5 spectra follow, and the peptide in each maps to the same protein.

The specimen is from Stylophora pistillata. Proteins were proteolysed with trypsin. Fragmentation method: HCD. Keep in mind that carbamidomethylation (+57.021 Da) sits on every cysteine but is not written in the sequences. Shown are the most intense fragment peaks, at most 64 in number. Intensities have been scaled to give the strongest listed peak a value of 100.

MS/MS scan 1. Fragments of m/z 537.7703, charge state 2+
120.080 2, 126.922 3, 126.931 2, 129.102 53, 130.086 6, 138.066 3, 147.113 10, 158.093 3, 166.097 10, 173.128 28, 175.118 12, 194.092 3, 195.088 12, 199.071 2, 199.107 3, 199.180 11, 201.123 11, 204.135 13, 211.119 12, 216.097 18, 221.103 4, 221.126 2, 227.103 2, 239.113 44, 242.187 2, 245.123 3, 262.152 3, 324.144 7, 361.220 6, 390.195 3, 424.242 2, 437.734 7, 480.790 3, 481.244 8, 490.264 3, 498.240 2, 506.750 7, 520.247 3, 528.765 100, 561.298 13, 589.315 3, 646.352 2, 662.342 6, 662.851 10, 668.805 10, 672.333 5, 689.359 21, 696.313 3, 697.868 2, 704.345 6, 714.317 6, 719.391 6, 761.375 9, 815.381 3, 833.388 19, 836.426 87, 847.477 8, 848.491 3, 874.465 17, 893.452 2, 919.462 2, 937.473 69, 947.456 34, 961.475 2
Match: HTFQAEVSR
Reliability: very high
Alternative assignments: nothing close
Ions assigned:
m/z 528.765: precursor-H2O^2+
m/z 836.426: y7
m/z 937.473: y8
m/z 239.113: b2
m/z 689.359: y6
m/z 561.298: y5
m/z 211.119: a2
m/z 175.118: y1
m/z 361.220: y3
m/z 714.317: b6
m/z 672.333: y6-NH3
m/z 221.103: b2-H2O
m/z 490.264: y4
m/z 696.313: b6-H2O
m/z 158.093: y1-NH3
m/z 245.123: y2-NH3
m/z 262.152: y2
m/z 919.462: y8-H2O
m/z 120.080: immonium F

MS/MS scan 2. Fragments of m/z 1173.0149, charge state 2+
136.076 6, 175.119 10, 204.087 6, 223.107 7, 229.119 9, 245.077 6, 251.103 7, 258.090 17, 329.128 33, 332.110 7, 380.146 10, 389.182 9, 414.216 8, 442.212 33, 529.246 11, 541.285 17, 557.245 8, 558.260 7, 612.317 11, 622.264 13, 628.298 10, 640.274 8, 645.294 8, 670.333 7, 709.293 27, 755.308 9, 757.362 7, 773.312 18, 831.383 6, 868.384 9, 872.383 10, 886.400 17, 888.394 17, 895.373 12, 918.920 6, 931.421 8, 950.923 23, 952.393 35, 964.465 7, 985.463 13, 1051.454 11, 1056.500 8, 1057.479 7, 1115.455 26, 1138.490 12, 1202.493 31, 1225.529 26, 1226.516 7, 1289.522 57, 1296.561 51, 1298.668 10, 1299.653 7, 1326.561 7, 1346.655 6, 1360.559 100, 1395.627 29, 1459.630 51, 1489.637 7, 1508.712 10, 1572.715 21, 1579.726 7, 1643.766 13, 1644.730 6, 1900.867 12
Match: LDESPCALVASSYGWSGNM[+15.9949]ER
Reliability: very high
Alternative assignments: nothing close
Ions assigned:
m/z 1360.559: y12
m/z 1289.522: y11
m/z 1459.630: y13
m/z 1296.561: y12-CH4SO
m/z 952.393: y8
m/z 329.128: PCA internal
m/z 442.212: PCAL internal
m/z 1202.493: y10
m/z 1395.627: y13-CH4SO
m/z 709.293: y6
m/z 1225.529: y11-CH4SO
m/z 1115.455: y9
m/z 950.923: y17^2+
m/z 1572.715: y14
m/z 773.312: b7
m/z 258.090: PC internal
m/z 888.394: y8-CH4SO
m/z 886.400: b8
m/z 985.463: b9
m/z 1643.766: y15
m/z 622.264: y5
m/z 1138.490: y10-CH4SO
m/z 895.373: y7
m/z 612.317: PCALVA internal
m/z 1051.454: y9-CH4SO
m/z 175.119: y1
m/z 1508.712: y14-CH4SO
m/z 868.384: b8-H2O
m/z 229.119: b2
m/z 755.308: b7-H2O
m/z 645.294: y6-CH4SO
m/z 1056.500: b10
m/z 223.107: SY-CO internal
m/z 251.103: SY internal
m/z 332.110: DES internal
m/z 558.260: y5-CH4SO
m/z 918.920: y17-CH4SO^2+
m/z 245.077: DE internal
m/z 136.076: immonium Y

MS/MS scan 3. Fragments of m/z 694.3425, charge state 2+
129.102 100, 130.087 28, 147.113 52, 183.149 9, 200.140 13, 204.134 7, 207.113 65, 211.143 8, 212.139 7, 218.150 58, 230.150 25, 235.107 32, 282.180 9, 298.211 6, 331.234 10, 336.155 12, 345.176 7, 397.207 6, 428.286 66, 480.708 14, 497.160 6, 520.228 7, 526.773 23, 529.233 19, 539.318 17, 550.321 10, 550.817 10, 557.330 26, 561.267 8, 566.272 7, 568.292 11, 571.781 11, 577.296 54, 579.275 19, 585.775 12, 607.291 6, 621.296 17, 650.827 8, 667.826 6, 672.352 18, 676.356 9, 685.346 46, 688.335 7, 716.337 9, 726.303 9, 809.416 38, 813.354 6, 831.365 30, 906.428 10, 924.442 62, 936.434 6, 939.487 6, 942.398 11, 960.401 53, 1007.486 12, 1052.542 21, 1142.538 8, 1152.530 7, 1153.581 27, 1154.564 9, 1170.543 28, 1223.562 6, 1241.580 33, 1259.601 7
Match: SFTKDHDEPLAK
Reliability: high
Alternative assignments: nothing close
Ions assigned:
m/z 129.102: y1-H2O
m/z 428.286: y4
m/z 207.113: a2
m/z 924.442: y8
m/z 218.150: y2
m/z 577.296: y10^2+
m/z 960.401: b8
m/z 147.113: y1
m/z 685.346: precursor-H2O^2+
m/z 809.416: y7
m/z 1241.580: b11
m/z 235.107: b2
m/z 831.365: b7
m/z 1170.543: b10
m/z 130.087: y1-NH3
m/z 1153.581: y10
m/z 557.330: y5
m/z 230.150: TK internal
m/z 526.773: y9^2+
m/z 1052.542: y9
m/z 529.233: b9^2+
m/z 579.275: b5
m/z 672.352: y6
m/z 621.296: b11^2+
m/z 539.318: y5-H2O
m/z 480.708: b8^2+
m/z 200.140: y2-H2O
m/z 585.775: b10^2+
m/z 336.155: b3
m/z 568.292: y10-H2O^2+
m/z 942.398: b8-H2O
m/z 906.428: y8-H2O
m/z 331.234: y3
m/z 282.180: PLA internal
m/z 716.337: b6
m/z 183.149: PL-CO internal
m/z 650.827: y11^2+
m/z 211.143: PL internal
m/z 561.267: b5-H2O
m/z 520.228: b9-H2O^2+
m/z 212.139: TK-H2O internal
m/z 1152.530: b10-H2O
m/z 345.176: TKD internal
m/z 1223.562: b11-H2O
m/z 497.160: DHDE internal
m/z 813.354: b7-H2O

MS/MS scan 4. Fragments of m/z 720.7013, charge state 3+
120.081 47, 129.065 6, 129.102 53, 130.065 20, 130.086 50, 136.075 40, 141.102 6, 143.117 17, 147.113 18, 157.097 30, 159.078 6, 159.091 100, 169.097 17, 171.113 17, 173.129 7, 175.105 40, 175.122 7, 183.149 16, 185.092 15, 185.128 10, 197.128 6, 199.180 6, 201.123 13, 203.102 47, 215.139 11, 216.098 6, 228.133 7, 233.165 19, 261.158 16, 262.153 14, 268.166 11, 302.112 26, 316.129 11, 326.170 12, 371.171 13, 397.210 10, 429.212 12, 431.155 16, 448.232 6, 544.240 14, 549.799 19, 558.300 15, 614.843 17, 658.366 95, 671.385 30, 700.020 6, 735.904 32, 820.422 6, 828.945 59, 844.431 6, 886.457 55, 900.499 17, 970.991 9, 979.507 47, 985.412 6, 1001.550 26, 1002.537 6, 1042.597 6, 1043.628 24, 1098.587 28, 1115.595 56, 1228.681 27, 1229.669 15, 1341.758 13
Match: TTWDWELINTNKPIWSR
Reliability: very high
Alternative assignments: nothing close
Ions assigned:
m/z 159.091: immonium W
m/z 658.366: y5
m/z 828.945: y13^2+
m/z 1115.595: y9
m/z 886.457: y14^2+
m/z 979.507: y15^2+
m/z 203.102: b2
m/z 175.105: a2
m/z 735.904: y12^2+
m/z 671.385: y11^2+
m/z 1228.681: y10
m/z 1001.550: y8
m/z 302.112: WD internal
m/z 900.499: y7
m/z 614.843: y10^2+
m/z 431.155: DWE internal
m/z 558.300: y9^2+
m/z 185.092: b2-H2O
m/z 262.153: y2
m/z 544.240: DWEL internal
m/z 1341.758: y11
m/z 371.171: b3-H2O
m/z 429.212: WEL internal
m/z 316.129: WE internal
m/z 970.991: y15-NH3^2+
m/z 175.122: y1
m/z 228.133: IN internal
m/z 448.232: y3
m/z 820.422: y13-NH3^2+
m/z 216.098: NT internal

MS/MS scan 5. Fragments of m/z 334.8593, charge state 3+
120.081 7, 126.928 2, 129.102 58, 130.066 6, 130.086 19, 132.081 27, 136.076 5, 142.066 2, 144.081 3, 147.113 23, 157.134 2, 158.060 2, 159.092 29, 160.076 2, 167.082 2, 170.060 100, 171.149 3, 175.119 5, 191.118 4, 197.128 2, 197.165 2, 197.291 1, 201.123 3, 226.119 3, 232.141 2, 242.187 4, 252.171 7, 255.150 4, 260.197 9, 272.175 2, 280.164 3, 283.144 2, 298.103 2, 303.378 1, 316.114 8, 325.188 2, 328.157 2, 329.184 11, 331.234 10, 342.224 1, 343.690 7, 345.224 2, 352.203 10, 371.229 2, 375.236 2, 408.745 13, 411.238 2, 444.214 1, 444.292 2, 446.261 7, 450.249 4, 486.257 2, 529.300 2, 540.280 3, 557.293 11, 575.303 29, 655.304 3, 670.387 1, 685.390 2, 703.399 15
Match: WLKEDALK
Reliability: very high
Alternative assignments: nothing close
Ions assigned:
m/z 129.102: y1-H2O
m/z 159.092: immonium W
m/z 575.303: y5
m/z 147.113: y1
m/z 130.086: y1-NH3
m/z 703.399: y6
m/z 408.745: y7^2+
m/z 329.184: precursor-NH3^3+
m/z 557.293: y5-H2O
m/z 352.203: y6^2+
m/z 331.234: y3
m/z 260.197: y2
m/z 316.114: EDA internal
m/z 446.261: y4
m/z 343.690: y6-NH3^2+
m/z 242.187: y2-H2O
m/z 655.304: b5-NH3
m/z 540.280: b4-NH3
m/z 411.238: b3-NH3
m/z 298.103: EDA-H2O internal
m/z 328.157: b5-NH3^2+
m/z 486.257: LKED internal
m/z 272.175: a2
m/z 685.390: y6-H2O
m/z 371.229: LKE internal

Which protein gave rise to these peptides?
Endoplasmin (Hsp90b1, A0A2B4RPD3).

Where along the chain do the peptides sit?
HTFQAEVSR (83-91), TTWDWELINTNKPIWSR (358-374), SFTKDHDEPLAK (390-401), WLKEDALK (650-657), LDESPCALVASSYGWSGNMER (669-689).

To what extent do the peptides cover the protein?
67 of 855 residues, which is 8%.